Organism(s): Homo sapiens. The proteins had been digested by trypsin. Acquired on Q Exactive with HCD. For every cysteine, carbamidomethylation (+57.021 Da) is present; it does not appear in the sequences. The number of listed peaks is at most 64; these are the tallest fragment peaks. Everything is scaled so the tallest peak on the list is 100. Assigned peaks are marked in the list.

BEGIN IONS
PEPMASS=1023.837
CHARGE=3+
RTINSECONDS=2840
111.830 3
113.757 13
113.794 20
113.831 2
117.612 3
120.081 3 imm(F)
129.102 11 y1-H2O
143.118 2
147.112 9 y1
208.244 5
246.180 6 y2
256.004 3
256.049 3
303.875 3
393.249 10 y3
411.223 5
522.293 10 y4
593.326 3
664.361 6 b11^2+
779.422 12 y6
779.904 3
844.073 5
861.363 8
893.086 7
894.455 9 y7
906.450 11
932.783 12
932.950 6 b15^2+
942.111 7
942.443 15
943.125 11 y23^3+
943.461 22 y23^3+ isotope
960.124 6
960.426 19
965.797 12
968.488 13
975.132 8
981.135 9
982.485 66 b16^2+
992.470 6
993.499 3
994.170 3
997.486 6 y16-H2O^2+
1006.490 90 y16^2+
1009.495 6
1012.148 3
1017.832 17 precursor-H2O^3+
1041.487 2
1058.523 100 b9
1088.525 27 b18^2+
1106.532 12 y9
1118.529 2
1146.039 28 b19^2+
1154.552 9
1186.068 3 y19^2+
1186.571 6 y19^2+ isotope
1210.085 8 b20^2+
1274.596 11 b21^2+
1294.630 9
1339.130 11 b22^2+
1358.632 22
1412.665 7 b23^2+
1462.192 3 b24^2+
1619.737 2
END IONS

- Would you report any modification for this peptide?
  Nope.

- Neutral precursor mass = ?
  Result 3068.489 Da; calc: (m/z − 1.00728) × 3.

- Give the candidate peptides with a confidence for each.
  LEAQTRPFDIRTECFVPDDKEEFVK
Confidence: 0.99